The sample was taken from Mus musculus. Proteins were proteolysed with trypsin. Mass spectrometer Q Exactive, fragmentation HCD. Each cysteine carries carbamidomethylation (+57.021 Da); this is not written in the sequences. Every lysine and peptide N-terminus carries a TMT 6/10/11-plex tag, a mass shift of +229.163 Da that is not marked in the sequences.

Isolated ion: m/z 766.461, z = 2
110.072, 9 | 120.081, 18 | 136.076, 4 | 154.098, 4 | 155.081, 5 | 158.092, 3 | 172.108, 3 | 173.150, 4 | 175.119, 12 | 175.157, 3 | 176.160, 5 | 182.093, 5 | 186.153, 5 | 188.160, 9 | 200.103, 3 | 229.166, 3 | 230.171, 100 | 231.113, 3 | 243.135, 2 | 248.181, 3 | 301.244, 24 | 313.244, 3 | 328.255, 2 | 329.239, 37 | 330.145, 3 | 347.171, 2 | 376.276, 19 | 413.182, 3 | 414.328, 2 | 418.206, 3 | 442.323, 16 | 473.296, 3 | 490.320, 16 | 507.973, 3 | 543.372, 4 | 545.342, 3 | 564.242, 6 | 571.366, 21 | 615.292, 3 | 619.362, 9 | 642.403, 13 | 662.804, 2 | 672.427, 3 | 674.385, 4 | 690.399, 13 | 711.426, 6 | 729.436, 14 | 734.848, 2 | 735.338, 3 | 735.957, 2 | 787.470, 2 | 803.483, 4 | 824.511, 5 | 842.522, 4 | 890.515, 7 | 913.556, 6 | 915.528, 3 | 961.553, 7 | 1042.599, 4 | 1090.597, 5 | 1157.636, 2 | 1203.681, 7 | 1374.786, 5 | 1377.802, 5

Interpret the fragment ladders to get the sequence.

Neutral mass 1530.907 Da (precursor m/z 766.461, 2+).

y series | from C-terminus | start H2O + H+ (19.018):
y1 376.276: +357.258 = K(+229.16)
y2 490.320: +114.044 = N
y3 619.362: +129.042 = E
y4 690.399: +71.037 = A
y5 803.483: +113.084 = L/I
y6 890.515: +87.032 = S
y7 961.553: +71.038 = A
y8 1090.597: +129.044 = E
y9 1203.681: +113.084 = L/I
MH+ minus the last y ion: 328.23 = V with the terminal +229.16

b-ion series, N-terminus onward, starting at 1.007 (a proton):
b1 329.239: +328.232 = V with the terminal +229.16
b2 442.323: +113.084 = L/I
b3 571.366: +129.043 = E
b4 642.403: +71.037 = A
b5 729.436: +87.033 = S
b6 842.522: +113.086 = L/I
b7 913.556: +71.034 = A
b8 1042.599: +129.043 = E
End of the b ladder to MH+ - H2O: 471.31 = possibly K(+229.16) + N

For the matched peptide, VLEASIAENK, the calculated mass is 1530.902 Da. The masses do not tell L from I, so that choice is not read from the ladders.

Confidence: 99%
Fragment annotation:
y1: 376.276
y2: 490.320
y3: 619.362
y4: 690.399
y5: 803.483
y6: 890.515
y7: 961.553
y8: 1090.597
y9: 1203.681
b1: 329.239
b2: 442.323
b3: 571.366
b4: 642.403
b5: 729.436
b6: 842.522
b7: 913.556
b8: 1042.599
y2-NH3: 473.296
b5-H2O: 711.426
b6-H2O: 824.511
a1: 301.244
a2: 414.328
a3: 543.372
internal LE: 243.135
whole tag: 230.171